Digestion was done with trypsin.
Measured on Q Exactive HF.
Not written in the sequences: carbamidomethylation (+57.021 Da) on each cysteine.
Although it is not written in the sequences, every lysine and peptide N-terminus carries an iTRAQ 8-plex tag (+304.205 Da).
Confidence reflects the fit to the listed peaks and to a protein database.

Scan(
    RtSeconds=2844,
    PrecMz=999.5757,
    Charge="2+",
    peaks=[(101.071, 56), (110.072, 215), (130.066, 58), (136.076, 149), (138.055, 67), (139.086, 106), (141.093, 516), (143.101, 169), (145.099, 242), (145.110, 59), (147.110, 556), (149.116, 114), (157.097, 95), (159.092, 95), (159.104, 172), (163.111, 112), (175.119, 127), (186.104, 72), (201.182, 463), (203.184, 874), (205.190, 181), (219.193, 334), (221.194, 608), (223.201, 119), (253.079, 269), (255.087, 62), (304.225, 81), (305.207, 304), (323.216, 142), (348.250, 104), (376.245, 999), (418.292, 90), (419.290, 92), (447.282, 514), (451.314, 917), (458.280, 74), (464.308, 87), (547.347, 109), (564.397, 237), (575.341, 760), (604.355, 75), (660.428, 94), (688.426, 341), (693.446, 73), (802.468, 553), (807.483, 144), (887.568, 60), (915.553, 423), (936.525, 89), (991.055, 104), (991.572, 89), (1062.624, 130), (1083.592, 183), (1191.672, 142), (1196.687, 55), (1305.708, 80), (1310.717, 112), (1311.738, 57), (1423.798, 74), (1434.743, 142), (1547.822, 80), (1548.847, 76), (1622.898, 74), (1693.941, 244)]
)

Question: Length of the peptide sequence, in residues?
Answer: The peptide has 12 residues.

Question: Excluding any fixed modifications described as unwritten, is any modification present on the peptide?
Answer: Nope.

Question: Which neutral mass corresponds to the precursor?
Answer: 1997.137 Da, calculated as (m/z − 1.00728) × 2.

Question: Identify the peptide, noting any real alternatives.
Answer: AAQINIFENEIK
Estimated confidence: near certain

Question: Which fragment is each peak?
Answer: 451.31 -> y1, 564.40 -> y2, 693.45 -> y3, 807.48 -> y4, 936.53 -> y5, 1083.59 -> y6, 1196.69 -> y7, 1310.72 -> y8, 1423.80 -> y9, 1622.90 -> y11, 376.25 -> b1, 447.28 -> b2, 575.34 -> b3, 688.43 -> b4, 802.47 -> b5, 915.55 -> b6, 1062.62 -> b7, 1191.67 -> b8, 1305.71 -> b9, 1434.74 -> b10, 1547.82 -> b11, 348.25 -> a1, 419.29 -> a2, 547.35 -> a3, 660.43 -> a4, 991.06 -> precursor-NH3²⁺, 101.07 -> imm Q

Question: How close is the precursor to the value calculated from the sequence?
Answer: Against the calculated m/z of 999.5776, the error is -1.9 ppm.

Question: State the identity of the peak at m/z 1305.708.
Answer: m/z 1305.708 is identified as b9, representing the first 9 residues (AAQINIFEN), charge 1+.